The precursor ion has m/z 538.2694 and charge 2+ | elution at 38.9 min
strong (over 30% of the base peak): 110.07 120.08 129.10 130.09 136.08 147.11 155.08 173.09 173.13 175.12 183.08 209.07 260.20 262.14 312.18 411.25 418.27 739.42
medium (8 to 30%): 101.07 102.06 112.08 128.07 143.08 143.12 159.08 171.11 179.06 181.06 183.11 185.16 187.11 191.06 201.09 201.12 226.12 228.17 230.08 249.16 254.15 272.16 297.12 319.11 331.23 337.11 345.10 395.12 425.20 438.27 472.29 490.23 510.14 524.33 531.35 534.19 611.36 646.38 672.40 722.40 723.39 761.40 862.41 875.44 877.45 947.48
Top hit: EANDDLSALK, very high
Mods: none
Theoretical neutral mass: 1074.5193 Da
Intensity explained: 34%
Backbone bonds with an ion: 8 of 9
Protein: MOG interacting and ectopic P-granules protein 1 (MEP-1, Q0E8J0)
Organism: Drosophila melanogaster
Order not shown by the fragments: E1-A2
Assignments: a1 (102.06) | y1-H2O (129.10) | y1-NH3 (130.09) | y1 (147.11) | a2 (173.09) | b2-H2O (183.08) | b2 (201.09) | y2 (260.20) | b3-H2O (297.12) | y3 (331.23) | internal-NDD (345.10) | y4 (418.27) | y5 (531.35) | y6 (646.38) | y7 (761.40) | y8 (875.44)

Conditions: Sample species: Drosophila melanogaster. Digestion of the proteins employed trypsin. Run on Q Exactive, fragmented with HCD.